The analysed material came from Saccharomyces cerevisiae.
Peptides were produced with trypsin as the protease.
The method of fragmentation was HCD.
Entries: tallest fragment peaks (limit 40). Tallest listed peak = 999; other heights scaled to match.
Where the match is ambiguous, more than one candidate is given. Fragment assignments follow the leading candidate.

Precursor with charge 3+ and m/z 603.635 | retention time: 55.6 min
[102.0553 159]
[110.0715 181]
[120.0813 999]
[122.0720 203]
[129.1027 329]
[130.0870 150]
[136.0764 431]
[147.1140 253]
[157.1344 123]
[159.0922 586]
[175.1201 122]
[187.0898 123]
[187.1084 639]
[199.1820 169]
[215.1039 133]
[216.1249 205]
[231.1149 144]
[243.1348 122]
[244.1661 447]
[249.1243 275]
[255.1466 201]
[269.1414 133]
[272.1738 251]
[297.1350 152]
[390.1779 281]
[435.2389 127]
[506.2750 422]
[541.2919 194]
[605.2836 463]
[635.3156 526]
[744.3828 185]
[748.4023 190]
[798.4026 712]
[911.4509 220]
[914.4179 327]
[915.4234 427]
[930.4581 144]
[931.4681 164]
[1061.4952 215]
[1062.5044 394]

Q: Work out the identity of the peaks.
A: y1 (175.1201), y2 (272.1738), y3 (435.2389), y4 (506.2750), y5 (635.3156), y6 (748.4023), b2 (215.1039), b8 (914.4179), b9 (1061.4952), y2-NH3 (255.1466), a2 (187.1084), E immonium (102.0553), F immonium (120.0813), Y immonium (136.0764)

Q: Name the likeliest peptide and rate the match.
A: DVLERGDEFLEAYPR 99%